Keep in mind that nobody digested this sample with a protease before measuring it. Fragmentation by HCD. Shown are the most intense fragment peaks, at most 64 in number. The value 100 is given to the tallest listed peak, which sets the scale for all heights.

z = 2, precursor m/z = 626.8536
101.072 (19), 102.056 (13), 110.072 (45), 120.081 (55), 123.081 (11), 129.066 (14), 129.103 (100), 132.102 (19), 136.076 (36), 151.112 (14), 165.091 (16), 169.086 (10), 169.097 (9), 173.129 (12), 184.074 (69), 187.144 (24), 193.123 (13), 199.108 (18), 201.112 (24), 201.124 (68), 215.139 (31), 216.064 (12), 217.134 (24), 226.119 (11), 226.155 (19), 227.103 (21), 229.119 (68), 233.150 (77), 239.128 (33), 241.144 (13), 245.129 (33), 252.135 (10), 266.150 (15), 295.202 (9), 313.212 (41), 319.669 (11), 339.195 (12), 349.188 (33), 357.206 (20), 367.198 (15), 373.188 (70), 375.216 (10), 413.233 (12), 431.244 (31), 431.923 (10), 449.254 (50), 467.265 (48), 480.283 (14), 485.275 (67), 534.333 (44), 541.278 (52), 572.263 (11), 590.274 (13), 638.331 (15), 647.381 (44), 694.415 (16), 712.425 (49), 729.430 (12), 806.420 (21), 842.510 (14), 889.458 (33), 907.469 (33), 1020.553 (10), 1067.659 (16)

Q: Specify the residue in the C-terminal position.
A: Leucine or isoleucine [L/I].

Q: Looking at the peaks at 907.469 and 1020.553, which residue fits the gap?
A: The gap comes to 113.084. The residue that fits is leucine or isoleucine (L/I), residue mass 113.084.

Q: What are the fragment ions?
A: 132.102 = y1, 233.150 = y2, 712.425 = y7, 245.129 = b2, 373.188 = b3, 541.278 = b5, 638.331 = b6, 806.420 = b8, 907.469 = b9, 1020.553 = b10, 215.139 = y2-H2O, 694.415 = y7-H2O, 889.458 = b9-H2O, 217.134 = a2, 266.150 = int(PAP), 367.198 = int(PPAT), 480.283 = int(PPATL), 101.072 = Imm-Q, 120.081 = Imm-F

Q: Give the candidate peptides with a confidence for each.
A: PFQPAPPATLTL
Conf.: 99%

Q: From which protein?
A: Epsin-1 (Epn1, Q80VP1), residues 518 to 529.